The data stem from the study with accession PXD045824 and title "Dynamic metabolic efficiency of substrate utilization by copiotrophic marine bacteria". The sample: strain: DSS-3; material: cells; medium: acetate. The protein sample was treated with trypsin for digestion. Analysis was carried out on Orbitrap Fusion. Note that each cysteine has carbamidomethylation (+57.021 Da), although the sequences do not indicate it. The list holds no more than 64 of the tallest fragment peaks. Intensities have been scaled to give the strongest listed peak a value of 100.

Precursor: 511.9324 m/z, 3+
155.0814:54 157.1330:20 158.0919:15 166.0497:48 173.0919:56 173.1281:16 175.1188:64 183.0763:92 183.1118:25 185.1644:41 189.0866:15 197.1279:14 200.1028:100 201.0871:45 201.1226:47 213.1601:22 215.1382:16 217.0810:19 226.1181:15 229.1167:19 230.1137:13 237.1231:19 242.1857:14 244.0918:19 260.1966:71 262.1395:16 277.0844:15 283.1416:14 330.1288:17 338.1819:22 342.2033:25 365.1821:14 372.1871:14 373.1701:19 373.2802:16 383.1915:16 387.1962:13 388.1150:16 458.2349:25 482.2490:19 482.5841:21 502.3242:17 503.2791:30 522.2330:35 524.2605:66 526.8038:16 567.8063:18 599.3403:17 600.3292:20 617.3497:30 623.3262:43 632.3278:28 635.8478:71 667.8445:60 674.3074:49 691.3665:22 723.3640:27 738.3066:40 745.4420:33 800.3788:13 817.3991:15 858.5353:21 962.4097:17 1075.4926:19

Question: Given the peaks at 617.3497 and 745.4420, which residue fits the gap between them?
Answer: gap=128.0923; residue=lysine (K); residue mass=128.0950

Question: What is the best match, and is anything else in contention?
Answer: AQAEEM[+15.9949]LKDEILK
Chance of being right: 99%

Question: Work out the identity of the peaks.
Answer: 183.0763 b2-NH3; 200.1028 b2; 242.1857 y2-H2O; 260.1966 y2; 330.1288 internal-AEE; 373.1701 internal-KDE; 373.2802 y3; 502.3242 y4; 567.8063 y9++; 599.3403 y5-H2O; 600.3292 y5-NH3; 617.3497 y5; 623.3262 y10-H2O++; 632.3278 y10++; 635.8478 y11-CH4SO++; 667.8445 y11++; 723.3640 y12-NH3++; 745.4420 y6; 858.5353 y7